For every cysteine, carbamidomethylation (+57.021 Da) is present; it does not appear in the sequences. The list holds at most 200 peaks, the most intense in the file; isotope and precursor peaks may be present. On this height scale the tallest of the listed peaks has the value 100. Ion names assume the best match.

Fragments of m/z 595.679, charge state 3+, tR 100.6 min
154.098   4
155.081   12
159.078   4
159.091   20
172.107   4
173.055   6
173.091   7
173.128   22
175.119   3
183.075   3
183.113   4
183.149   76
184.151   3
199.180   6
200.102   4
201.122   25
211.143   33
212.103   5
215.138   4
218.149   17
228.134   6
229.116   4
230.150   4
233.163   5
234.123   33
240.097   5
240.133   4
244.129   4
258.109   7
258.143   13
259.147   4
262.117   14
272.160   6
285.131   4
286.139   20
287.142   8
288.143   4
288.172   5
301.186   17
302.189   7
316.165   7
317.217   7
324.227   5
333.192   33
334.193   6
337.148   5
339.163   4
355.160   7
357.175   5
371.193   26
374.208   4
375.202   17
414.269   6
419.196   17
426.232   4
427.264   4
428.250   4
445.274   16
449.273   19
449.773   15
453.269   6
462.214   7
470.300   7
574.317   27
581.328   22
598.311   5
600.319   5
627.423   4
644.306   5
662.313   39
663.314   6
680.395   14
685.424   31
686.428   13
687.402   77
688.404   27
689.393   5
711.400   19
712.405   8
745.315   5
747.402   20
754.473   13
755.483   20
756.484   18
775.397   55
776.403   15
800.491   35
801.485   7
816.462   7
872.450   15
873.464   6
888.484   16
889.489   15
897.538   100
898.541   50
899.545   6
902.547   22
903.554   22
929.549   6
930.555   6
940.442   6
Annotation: 897.538 y8, 687.402 y6, 775.397 b7, 898.541 y8 isotope, 662.313 b6, 800.491 y7, 574.317 y5, 688.404 y6 isotope, 371.193 int(LEQ), 201.122 b2, 173.128 a2, 581.328 int(PILEQ), 747.402 a7, 449.273 y8^2+, 218.149 y2, 419.196 b4, 888.484 b8, 445.274 y4, 776.403 b7 isotope, 449.773 y8^2+ isotope, 889.489 b8 isotope, 680.395 int(PILEQV), 317.217 y3, 663.314 b6 isotope, 453.269 int(PILE), 899.545 y8 2nd isotope, 324.227 int(LLP), 357.175 int(EQV), 644.306 b6-18, 339.163 int(EQV-18), 427.264 y4-18, 428.250 y4-17, 183.113 b2-18
Peptide candidates:
1. ISSMKDLLPILEQVAK | 0.99
Modified residues: none
Cleavages seen: 11 of 15
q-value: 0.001

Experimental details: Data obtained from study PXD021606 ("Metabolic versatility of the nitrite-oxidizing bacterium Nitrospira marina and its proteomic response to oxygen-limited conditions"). Sample organism: Nitrospira marina Nb-295. Sample details: strain: Nb-295; material: cells. Enzymatic digestion was performed using trypsin. Measurements were performed with Q Exactive as the instrument.